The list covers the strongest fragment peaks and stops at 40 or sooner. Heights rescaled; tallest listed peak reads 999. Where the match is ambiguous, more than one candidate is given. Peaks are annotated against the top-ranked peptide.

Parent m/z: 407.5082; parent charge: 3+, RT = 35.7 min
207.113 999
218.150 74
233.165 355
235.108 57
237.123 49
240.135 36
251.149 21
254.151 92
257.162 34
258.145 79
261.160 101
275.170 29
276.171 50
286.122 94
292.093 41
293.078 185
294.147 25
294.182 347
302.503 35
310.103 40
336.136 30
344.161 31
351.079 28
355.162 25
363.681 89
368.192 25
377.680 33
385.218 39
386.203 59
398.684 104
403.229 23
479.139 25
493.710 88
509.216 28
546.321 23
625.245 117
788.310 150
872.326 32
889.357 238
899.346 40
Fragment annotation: a2 207.11 | y6 889.36 | y5 788.31 | y4 625.25 | y7++ 493.71 | y2-NH3 258.15 | y3-NH3 386.20 | b2 235.11 | y3-H2O 385.22 | y2-H2O 257.16 | y6-NH3 872.33 | y2 275.17 | internal C(cys)Q 351.08 | internal C(cys)QQ 479.14 | y3 403.23
First choice: SFPTYC(cys)QQK
P(correct): 90%
Close rivals: none
Modifications: cysteinylation on C6
Elemental formula: C52H77N13O17S2
Theoretical neutral mass: 1219.5002 Da
Cleavages seen: 6 of 8
Protein match: Complement factor I (CFI, P05156)
Protein positions: 81-89
Neutral mass: 1219.503 Da
Residues whose order the peaks leave open: S1-F2, Q8-K9

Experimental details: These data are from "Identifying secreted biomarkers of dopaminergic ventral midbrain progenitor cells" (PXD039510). The sample derives from Homo sapiens. Experimental condition: method: label-free LC-MS/MS, Q Exactive HF-X. Proteins were digested with trypsin. The experiment used HCD for fragmentation.